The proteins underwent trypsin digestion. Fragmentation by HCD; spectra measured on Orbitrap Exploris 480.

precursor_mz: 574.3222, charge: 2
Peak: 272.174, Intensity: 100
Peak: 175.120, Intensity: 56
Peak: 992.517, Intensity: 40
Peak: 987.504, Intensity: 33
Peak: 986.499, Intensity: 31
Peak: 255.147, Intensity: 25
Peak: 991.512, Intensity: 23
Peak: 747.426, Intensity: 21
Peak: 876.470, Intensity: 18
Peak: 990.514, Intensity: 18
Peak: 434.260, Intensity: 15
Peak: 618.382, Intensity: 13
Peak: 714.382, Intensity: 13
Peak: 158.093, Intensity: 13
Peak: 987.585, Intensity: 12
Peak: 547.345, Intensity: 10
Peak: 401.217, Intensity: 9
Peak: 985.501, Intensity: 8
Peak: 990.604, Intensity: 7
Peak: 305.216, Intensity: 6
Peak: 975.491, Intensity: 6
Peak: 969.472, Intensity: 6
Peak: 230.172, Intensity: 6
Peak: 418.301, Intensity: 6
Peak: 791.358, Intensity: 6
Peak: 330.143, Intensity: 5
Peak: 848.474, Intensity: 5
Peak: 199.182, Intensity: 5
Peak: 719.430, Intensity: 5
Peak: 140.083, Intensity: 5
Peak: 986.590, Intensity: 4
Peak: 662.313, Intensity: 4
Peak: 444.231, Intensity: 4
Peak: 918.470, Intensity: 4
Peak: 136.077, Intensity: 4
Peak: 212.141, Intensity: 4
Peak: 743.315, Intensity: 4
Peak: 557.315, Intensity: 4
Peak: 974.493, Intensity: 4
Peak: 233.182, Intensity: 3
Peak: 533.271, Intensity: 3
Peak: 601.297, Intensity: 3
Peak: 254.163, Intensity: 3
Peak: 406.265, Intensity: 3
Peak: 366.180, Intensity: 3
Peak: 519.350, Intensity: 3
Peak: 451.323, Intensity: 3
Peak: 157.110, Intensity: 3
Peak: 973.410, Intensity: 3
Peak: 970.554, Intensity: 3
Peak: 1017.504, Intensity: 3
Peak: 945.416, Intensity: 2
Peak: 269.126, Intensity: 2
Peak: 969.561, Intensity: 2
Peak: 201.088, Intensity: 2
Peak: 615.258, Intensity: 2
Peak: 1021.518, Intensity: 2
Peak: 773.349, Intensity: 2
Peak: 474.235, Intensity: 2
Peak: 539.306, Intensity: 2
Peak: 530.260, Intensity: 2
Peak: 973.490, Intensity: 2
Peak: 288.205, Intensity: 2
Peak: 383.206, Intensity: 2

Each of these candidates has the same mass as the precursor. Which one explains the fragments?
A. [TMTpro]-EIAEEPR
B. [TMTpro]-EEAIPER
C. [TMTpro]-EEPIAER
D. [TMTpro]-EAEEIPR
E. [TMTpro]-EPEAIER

Option: A; peptide: [TMTpro]-EIAEEPR. A count of matched b and y ions gives 11 for A, 5 for B, 3 for C, 5 for D and 3 for E.

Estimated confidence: 99%
Labelled peaks: 175.120 (y1), 272.174 (y2), 401.217 (y3), 530.260 (y4), 601.297 (y5), 714.382 (y6), 434.260 (b1), 547.345 (b2), 618.382 (b3), 747.426 (b4), 876.470 (b5), 157.110 (y1-H2O), 158.093 (y1-NH3), 254.163 (y2-H2O), 255.147 (y2-NH3), 383.206 (y3-H2O), 406.265 (a1), 519.350 (a2), 719.430 (a4), 848.474 (a5), 201.088 (int. AE), 305.216 (tag ion)